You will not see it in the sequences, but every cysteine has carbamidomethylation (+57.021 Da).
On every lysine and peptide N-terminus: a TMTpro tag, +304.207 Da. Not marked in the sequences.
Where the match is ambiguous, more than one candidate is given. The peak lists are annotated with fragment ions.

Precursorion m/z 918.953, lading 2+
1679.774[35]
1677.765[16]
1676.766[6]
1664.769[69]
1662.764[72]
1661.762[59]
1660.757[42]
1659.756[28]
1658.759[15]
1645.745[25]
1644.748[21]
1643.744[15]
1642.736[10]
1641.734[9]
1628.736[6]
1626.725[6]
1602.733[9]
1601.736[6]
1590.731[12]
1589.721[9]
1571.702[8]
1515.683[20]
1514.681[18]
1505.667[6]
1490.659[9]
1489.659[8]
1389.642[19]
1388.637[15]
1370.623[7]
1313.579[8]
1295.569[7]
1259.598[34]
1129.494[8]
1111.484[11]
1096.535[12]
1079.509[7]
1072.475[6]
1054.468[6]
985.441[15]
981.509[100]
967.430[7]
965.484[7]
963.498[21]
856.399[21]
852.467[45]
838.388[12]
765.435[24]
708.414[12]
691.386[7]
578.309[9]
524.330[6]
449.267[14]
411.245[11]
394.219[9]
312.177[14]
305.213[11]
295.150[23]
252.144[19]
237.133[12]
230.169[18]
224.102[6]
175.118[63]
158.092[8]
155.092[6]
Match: none found
Neutral mass: 1835.891 Da

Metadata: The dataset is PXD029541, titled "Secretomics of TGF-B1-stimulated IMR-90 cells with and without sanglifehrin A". Derived from Homo sapiens. Sample conditions: strain: IMR-90; material: lung fibroblast culture supernatant (secretome); method: TMT multiplexed, Orbitrap Fusion Lumos; extract: tryptic peptides. The protease used was trypsin.